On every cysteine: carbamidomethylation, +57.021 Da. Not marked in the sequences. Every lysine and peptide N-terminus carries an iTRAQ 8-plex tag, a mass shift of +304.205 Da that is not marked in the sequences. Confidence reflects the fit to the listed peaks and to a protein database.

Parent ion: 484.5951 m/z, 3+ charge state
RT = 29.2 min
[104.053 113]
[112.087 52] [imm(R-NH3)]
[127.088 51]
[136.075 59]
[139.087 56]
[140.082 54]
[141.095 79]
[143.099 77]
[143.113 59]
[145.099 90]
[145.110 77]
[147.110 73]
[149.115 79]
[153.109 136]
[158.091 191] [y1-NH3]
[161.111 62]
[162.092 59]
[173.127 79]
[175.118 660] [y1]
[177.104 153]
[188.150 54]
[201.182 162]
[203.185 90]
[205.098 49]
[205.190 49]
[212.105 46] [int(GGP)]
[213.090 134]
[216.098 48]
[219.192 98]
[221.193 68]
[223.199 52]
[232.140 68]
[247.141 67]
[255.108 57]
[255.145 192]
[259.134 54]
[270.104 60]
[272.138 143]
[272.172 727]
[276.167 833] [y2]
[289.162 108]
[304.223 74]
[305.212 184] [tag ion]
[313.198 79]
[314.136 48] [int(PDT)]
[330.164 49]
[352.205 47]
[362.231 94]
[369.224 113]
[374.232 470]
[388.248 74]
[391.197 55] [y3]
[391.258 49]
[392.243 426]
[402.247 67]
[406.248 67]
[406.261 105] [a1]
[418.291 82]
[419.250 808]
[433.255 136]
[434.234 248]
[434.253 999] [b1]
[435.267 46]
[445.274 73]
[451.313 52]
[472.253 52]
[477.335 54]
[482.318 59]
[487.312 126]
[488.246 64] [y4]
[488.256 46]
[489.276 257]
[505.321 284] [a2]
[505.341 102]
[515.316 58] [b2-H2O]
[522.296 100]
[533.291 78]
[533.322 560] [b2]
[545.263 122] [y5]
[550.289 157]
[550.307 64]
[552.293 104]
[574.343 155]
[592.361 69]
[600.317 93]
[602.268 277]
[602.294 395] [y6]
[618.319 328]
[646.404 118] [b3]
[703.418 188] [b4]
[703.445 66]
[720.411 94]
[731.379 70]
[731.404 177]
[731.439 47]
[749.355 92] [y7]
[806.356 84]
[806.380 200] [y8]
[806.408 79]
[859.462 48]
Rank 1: EVLGFGGPDTR (confidence 0.99)
Calculated mass: 1450.7723 Da; Protein's organism: Felis catus

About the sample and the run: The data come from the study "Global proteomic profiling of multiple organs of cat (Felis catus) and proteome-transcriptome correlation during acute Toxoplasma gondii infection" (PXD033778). Taxonomy: Felis catus. Sample conditions: time: 7 days post-infection. The peptides come from proteins digested with trypsin. Acquisition instrument: TripleTOF 5600.